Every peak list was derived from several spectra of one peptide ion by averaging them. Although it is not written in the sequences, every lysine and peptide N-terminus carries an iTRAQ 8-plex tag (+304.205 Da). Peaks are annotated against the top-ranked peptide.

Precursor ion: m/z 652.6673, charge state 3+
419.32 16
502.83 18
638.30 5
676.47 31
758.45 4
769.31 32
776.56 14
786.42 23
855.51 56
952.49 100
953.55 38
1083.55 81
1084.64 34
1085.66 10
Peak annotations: 419.32 y3; 776.56 y8; 502.83 y10++; 676.47 b3; 952.49 b5; 1083.55 b6; 769.31 b12++; 758.45 y8-H2O; 953.55 b5 13C; 1084.64 b6 13C
Proposed peptide: EQ(deam)IFEMPTGGAAIMR (confidence 90%)
Calculated mass: 1954.9799 Da
Order not fixed by the main ion series: E1-I3, F4-E5, T8-A12, I13-R15

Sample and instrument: In terms of species, the sample is from Arabidopsis thaliana. Fragment ions were generated by CID. Fragment m/z values are accurate only to about 0.5.